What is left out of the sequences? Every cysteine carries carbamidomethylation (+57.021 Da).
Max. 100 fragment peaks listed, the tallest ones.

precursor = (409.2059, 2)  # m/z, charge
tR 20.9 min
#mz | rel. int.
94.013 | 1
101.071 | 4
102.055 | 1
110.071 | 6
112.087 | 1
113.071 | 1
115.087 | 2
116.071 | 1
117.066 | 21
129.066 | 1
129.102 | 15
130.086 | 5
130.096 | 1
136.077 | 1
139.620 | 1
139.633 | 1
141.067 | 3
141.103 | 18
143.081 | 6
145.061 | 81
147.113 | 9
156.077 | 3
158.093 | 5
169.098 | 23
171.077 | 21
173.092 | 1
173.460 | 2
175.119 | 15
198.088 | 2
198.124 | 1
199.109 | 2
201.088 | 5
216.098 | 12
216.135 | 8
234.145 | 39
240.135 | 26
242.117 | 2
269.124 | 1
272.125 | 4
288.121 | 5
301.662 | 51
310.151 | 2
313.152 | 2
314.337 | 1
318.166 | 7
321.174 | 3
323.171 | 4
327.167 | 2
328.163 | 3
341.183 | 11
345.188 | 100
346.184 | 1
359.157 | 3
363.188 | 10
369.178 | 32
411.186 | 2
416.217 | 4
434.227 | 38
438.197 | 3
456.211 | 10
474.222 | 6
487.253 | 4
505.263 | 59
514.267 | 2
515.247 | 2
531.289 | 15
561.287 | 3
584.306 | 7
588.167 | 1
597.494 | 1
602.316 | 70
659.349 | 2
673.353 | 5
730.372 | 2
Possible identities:
* SGAPAAESK 99%
Elemental formula: C33H56N10O14; Calculated monoisotopic mass: 816.3977 Da; Error: -0.6 ppm; Bond coverage: 8 of 8; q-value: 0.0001; Source protein: 14 kDa phosphohistidine phosphatase (PHPT1, Q9NRX4); Location: 33-41; Organism: Homo sapiens; Precursor neutral mass: 816.397 Da
Labelled peaks: b_2+ (145.061) | y_6+ (602.316) | y_5+ (505.263) | y_6++ (301.662) | y_2+ (234.145) | y_4+ (434.227) | int(PAAE) (369.178) | int(APA) (240.135) | int(AP) (169.098) | a_2+ (117.066) | int(AP-CO) (141.103) | y_1-H2O+ (129.102) | b_3+ (216.098) | int(PAAES) (456.211) | y_3+ (363.188) | y_1+ (147.113) | y_2-H2O+ (216.135) | y_6-H2O+ (584.306) | int(AA) (143.081) | int(AE) (201.088) | int(AES) (288.121) | y_1-NH3+ (130.086) | y_7+ (673.353) | int(AAE) (272.125) | y_5-H2O+ (487.253) | int(GA-CO) (101.071) | y_4-H2O+ (416.217) | int(AAES) (359.157) | int(AA-CO) (115.087) | y_8+ (730.372) | b_3-H2O+ (198.088) | b_4+ (313.152) | int(GA) (129.066) | imm(E) (102.055) | int(AE-CO) (173.092)

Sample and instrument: Species: Homo sapiens. The sample: strain: Huh7.5; material: hepatoma cells; treatment: transfected with eYFP-ATZ; extract: GFP-Trap pull-down of eYFP-ATZ. Proteolysis: trypsin. Dissociation method: HCD.